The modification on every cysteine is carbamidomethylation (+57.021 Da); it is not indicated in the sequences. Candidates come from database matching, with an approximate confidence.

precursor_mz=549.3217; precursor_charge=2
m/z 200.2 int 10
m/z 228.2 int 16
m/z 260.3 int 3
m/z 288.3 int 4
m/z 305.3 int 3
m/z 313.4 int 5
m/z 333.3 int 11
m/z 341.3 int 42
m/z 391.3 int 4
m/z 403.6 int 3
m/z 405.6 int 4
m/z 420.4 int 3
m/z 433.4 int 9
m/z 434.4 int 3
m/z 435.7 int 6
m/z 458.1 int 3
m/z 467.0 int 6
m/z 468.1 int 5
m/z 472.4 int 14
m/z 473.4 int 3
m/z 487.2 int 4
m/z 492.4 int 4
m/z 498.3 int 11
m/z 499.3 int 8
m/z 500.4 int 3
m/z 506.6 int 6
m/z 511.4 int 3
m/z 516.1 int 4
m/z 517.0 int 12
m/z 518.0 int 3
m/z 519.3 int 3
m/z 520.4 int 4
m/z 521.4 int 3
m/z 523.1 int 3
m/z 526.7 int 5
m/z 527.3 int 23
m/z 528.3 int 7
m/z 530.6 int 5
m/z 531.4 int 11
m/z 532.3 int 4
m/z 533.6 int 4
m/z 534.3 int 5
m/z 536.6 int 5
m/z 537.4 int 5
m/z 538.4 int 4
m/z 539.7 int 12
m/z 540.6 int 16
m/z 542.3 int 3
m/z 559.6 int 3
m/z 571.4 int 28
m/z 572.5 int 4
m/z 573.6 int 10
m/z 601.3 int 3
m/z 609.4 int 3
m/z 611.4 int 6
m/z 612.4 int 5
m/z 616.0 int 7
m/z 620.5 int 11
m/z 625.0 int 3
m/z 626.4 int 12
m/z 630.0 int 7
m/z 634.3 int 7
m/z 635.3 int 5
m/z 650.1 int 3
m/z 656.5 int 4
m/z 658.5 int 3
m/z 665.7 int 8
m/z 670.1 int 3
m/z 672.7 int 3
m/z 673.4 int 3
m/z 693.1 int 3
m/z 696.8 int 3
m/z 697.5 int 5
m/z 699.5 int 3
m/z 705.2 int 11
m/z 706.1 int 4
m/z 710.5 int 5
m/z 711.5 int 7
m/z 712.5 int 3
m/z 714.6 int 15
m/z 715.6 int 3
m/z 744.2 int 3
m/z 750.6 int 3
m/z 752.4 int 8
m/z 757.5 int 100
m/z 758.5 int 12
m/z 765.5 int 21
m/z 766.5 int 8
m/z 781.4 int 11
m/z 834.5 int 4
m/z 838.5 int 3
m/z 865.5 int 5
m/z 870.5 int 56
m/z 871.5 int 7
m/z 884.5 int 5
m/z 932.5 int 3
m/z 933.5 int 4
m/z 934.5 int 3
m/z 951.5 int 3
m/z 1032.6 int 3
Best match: NLLWVPDIK (99%)
Chemical formula: C53H84N12O13
Theoretical neutral mass: 1096.6281 Da
Intensity explained: 46%
Precursor neutral mass: 1096.629 Da
Annotated peaks: 757.5 y6 | 870.5 y7 | 341.3 b3 | 571.4 y5 | 527.3 b4 | 228.2 b2 | 540.6 precursor-H2O^2+ | 472.4 y4 | 626.4 b5 | 758.5 y6 M+1 | 200.2 a2 | 871.5 y7 M+1 | 528.3 b4 M+1 | 313.4 a3 | 933.5 b8-H2O | 572.5 y5 M+1 | 260.3 y2 | 951.5 b8 | 473.4 y4 M+1 | 609.4 b5-NH3 | 838.5 b7

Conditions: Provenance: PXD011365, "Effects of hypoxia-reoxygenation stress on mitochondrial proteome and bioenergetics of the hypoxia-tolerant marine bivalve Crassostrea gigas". The sample was obtained from Magallana gigas. Sample details: material: gill mitochondria; extract: phosphoprotein-enriched mitochondrial proteins. Protease for the digest: trypsin. Method used for fragmentation: CID. Fragment tolerance: 0.5 m/z.